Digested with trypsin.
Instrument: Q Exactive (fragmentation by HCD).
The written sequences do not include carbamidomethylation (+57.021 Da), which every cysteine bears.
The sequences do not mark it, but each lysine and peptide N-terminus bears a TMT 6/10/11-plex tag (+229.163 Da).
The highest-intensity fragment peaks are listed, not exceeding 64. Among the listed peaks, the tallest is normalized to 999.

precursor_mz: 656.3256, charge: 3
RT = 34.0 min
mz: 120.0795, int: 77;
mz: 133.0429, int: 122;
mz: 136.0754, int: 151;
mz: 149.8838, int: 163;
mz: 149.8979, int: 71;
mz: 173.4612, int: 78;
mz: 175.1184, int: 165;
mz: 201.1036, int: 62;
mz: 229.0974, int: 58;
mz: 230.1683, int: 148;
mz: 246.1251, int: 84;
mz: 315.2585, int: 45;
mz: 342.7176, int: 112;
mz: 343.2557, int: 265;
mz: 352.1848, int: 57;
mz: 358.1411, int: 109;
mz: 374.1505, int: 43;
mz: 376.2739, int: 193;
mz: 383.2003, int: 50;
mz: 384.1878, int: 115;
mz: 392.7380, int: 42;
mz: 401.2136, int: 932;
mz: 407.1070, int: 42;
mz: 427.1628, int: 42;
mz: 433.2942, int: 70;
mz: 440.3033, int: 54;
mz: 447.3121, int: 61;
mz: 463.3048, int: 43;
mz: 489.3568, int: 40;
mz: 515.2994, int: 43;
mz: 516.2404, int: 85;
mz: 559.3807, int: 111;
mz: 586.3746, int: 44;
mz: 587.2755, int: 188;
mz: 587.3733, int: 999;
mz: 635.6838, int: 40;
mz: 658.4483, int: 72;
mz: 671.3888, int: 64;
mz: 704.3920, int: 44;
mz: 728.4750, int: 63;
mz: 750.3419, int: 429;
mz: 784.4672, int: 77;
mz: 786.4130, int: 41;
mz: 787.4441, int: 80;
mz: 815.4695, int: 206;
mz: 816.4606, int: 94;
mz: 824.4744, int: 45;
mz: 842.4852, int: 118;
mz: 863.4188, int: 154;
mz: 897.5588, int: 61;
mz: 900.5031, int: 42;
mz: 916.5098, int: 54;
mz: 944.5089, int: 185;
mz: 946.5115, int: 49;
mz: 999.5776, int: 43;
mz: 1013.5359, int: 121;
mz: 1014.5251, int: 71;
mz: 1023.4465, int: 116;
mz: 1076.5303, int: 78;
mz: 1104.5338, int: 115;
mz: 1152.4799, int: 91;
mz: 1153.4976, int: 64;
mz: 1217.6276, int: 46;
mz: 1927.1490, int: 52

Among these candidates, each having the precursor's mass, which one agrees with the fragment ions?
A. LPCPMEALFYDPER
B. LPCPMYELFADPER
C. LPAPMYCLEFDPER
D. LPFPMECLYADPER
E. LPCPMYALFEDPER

LPFPMECLYADPER, option D. b and y ion matches: 5 for A, 6 for B, 5 for C, 15 for D and 5 for E.

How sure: confident, 99%
Annotation: b3 587.3733 | y3 401.2136 | y6 750.3419 | b1 343.2557 | b5 815.4695 | y5 587.2755 | b6 944.5089 | y1 175.1184 | y7 863.4188 | imm. Y 136.0754 | tag ion 230.1683 | imm. C(cam) 133.0429 | y8 1023.4465 | b7 1104.5338 | y3-NH3 384.1878 | a3 559.3807 | internal PME 358.1411 | y9 1152.4799 | y4 516.2404 | imm. F 120.0795 | b2 440.3033 | a6 916.5098 | y3-H2O 383.2003 | b8 1217.6276 | a1 315.2585